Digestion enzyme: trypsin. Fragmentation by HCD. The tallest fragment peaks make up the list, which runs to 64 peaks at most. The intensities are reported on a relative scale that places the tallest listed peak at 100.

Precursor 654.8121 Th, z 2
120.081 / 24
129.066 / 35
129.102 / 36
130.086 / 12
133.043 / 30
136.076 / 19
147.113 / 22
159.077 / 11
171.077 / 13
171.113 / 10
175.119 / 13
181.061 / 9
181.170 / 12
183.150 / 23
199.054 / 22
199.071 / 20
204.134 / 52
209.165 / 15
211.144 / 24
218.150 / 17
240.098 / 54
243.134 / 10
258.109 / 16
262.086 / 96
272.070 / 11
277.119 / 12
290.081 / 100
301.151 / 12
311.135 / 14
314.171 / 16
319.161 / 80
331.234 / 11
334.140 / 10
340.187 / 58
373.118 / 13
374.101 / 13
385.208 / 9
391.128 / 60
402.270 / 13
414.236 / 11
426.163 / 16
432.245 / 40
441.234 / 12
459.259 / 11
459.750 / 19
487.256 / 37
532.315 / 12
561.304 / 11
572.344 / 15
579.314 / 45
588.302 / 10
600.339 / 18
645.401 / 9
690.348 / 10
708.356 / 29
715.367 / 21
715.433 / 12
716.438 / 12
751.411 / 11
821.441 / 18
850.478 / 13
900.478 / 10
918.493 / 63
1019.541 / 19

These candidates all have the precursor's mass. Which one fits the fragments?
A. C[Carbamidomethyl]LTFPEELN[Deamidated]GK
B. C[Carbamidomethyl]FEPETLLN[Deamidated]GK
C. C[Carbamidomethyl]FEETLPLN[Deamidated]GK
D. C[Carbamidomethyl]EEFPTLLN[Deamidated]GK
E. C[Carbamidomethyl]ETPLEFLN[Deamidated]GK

The answer is E.

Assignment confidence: 99%
Annotated peaks:
120.08,imm. F
129.10,y1-H2O
130.09,y1-NH3
133.04,a1
147.11,y1
183.15,int(PL-CO)
204.13,y2
211.14,int(PL)
243.13,int(LE)
262.09,a2
272.07,b2-H2O
277.12,int(EF)
290.08,b2
301.15,y3-H2O
319.16,y3
340.19,int(PLE)
373.12,b3-H2O
391.13,b3
414.24,y4-H2O
432.25,y4
441.23,int(ETPL)
459.75,y8++
487.26,int(PLEF)
579.31,y5
600.34,int(PLEFL)
690.35,y6-H2O
708.36,y6
715.37,int(PLEFLN[Deamidated])
821.44,y7
900.48,y8-H2O
918.49,y8
1019.54,y9